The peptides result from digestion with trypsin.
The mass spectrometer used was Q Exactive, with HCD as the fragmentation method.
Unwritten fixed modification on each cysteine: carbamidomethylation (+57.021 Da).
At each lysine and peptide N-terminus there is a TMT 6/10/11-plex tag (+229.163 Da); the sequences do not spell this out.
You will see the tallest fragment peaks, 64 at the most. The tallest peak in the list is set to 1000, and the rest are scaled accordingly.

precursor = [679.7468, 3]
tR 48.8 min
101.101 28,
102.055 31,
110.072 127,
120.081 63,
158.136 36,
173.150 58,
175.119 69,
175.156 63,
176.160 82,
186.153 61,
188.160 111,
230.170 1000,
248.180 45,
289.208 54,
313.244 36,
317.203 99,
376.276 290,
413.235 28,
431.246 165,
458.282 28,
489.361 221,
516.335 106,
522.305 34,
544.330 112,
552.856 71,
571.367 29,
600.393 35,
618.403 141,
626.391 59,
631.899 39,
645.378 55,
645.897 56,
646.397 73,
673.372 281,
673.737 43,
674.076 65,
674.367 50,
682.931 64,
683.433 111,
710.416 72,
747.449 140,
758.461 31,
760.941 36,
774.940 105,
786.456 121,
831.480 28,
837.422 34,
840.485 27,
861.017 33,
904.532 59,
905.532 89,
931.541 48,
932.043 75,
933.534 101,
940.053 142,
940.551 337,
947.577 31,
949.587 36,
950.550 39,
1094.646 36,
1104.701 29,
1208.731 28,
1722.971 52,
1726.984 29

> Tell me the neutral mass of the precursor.
The m/z less the proton mass (1.00728), all multiplied by 3, is 2036.219 Da.

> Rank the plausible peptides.
SNLELFKEELK (prob. 99%)

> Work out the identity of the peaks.
* 376.276 = y1
* 489.361 = y2
* 618.403 = y3
* 747.449 = y4
* 1104.701 = y5
* 552.856 = y5²⁺
* 626.391 = y6²⁺
* 682.931 = y7²⁺
* 861.017 = y10²⁺
* 317.203 = b1
* 431.246 = b2
* 544.330 = b3
* 673.372 = b4
* 786.456 = b5
* 645.897 = b7²⁺
* 710.416 = b8²⁺
* 774.940 = b9²⁺
* 831.480 = b10²⁺
* 600.393 = y3-H2O
* 413.235 = b2-H2O
* 289.208 = a1
* 516.335 = a3
* 645.378 = a4
* 758.461 = a5
* 673.737 = parent-H2O³⁺
* 674.076 = parent-NH3³⁺
* 102.055 = immonium E
* 120.081 = immonium F
* 230.170 = whole tag
* 646.397 = b7²⁺+i

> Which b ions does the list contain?
b1, b2, b3, b4, b5, b7, b8, b9 and b10.

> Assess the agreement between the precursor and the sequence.
Against the calculated m/z of 679.7448, the error is +2.9 ppm.

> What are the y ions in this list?
y1, y2, y3, y4, y5, y6, y7 and y10.